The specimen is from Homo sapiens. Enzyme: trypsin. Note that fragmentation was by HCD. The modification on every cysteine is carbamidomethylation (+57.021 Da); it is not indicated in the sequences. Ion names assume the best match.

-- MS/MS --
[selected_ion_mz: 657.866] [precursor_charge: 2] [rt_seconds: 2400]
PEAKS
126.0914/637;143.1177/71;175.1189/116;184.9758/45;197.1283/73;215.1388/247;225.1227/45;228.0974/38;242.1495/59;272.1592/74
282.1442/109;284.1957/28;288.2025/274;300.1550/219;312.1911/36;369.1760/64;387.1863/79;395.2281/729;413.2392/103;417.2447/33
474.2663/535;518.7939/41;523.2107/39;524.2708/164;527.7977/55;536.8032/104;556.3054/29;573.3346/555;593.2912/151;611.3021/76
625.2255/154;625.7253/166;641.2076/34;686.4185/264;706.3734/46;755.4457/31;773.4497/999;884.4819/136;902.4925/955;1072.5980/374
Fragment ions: {"126.0914": "immonium K(ac)-NH3", "143.1177": "immonium K(ac)", "175.1189": "y1", "215.1388": "a2", "225.1227": "b2-H2O", "272.1592": "int K[Acetyl]E-CO", "282.1442": "int K[Acetyl]E-H2O", "284.1957": "int IK[Acetyl]", "288.2025": "y2", "300.1550": "int K[Acetyl]E", "369.1760": "int K[Acetyl]ES-H2O", "387.1863": "int K[Acetyl]ES", "395.2281": "b3-H2O", "413.2392": "b3", "417.2447": "y3", "474.2663": "y4", "524.2708": "b4-H2O", "527.7977": "y9-H2O²⁺", "536.8032": "y9²⁺", "556.3054": "y5-NH3", "573.3346": "y5", "611.3021": "b5-H2O", "686.4185": "y6", "755.4457": "y7-H2O", "773.4497": "y7", "884.4819": "y8-H2O", "902.4925": "y8", "1072.5980": "y9"}
Candidate: EIK[Acetyl]ESIVGEIR - 0.99
Mods: acetylation on K3 | Elemental formula: C57H99N15O20 | Monoisotopic mass: 1313.7191 Da | Share of listed intensity explained: 89% | Protein match: Protein ITPRID2 (ITPRID2, P28290) | Organism: Homo sapiens | Precursor neutral mass: 1313.717 Da | Order not shown by the fragments: E1-I2